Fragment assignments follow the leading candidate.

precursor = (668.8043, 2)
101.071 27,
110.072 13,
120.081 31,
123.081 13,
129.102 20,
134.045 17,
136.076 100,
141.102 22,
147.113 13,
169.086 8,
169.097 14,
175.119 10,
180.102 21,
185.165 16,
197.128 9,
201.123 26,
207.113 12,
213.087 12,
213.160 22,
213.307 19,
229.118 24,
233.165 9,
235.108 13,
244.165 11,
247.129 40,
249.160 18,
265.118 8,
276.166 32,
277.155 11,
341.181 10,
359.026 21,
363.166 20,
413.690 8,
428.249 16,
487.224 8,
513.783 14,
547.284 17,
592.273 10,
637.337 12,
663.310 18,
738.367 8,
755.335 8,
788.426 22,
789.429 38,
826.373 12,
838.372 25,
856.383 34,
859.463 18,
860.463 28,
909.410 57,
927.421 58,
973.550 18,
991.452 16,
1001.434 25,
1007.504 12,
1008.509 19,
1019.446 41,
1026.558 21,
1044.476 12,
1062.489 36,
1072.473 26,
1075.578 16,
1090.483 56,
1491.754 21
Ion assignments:
  136.08 imm(Y)
  927.42 b8
  909.41 b8-H2O
  1090.48 b9
  247.13 y2
  1062.49 a9
  1072.47 b9-H2O
  229.12 y2-H2O
  141.10 a2
  663.31 b6
  134.05 y1
  169.10 b2
  110.07 imm(H)
  826.37 b7
  592.27 int PDELH
  755.34 int PDELHY
  413.69 b7++
Best candidate: APDELHYTYLD (very strong, 99%)
Chemical formula: C61H85N13O21 | Monoisotopic mass: 1335.5983 Da | Precursor error: -3.2 ppm | Residues whose order the peaks leave open: A1-P2, D3-H6

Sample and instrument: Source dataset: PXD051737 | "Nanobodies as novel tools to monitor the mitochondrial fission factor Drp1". The sample derives from Homo sapiens. Recorded for this sample: strain: U2OS; material: cell lysate pull-down (bound fraction); extract: nanotrap immunoprecipitation. Protein digestion was performed with trypsin. Acquired on Q Exactive HF. Multiply charged fragments may be listed at their singly charged m/z, since the data were charge-deconvoluted.